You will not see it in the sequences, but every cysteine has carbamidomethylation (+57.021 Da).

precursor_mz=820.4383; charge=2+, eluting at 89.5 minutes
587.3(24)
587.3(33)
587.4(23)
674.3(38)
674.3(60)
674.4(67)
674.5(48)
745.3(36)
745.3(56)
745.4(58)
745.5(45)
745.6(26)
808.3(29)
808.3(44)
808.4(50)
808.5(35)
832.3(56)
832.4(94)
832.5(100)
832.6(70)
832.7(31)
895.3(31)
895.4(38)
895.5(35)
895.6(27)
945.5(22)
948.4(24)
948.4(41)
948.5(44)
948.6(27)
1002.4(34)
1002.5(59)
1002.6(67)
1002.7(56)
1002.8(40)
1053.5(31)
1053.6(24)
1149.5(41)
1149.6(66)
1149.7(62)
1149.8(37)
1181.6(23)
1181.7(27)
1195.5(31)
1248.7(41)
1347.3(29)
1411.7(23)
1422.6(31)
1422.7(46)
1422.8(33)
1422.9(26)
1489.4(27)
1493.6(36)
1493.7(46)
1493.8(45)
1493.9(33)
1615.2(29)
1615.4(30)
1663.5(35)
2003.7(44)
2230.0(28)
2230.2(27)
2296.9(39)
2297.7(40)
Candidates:
1) DIYVFGLSASQQLAK (prob. 99%)
Modified residues: none
Bonds covered: 12 of 14
From protein: ribose-phosphate diphosphokinase (prs, A0AAE2EI75)
Ions assigned: y5 (587.3), y6 (674.4), y7 (745.4), y8 (832.5), y9 (945.5), y10 (1002.6), y11 (1149.6), y12 (1248.7), y13 (1411.7), b7 (808.4), b8 (895.4), b10 (1053.5), b11 (1181.7), b13 (1422.7), b14 (1493.7), b9-H2O (948.5)

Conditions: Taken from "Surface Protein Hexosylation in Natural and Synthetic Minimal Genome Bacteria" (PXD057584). Species in the dataset: Mycoplasmoides genitalium G37 and Mycoplasma mycoides subsp. capri str. GM12. Sample details: strain: JCVI-Syn3A; material: membrane-enriched cell fraction; genotype: synthetic minimal genome; medium: SP4 medium with 3 mg/mL maltose; time: stationary phase; extract: trypsin/Lys-C digest, C18 cleanup. The proteins were cleaved with trypsin. Acquisition was done on LTQ Orbitrap Velos Pro. MS2 resolution: low (0.5 m/z tolerance).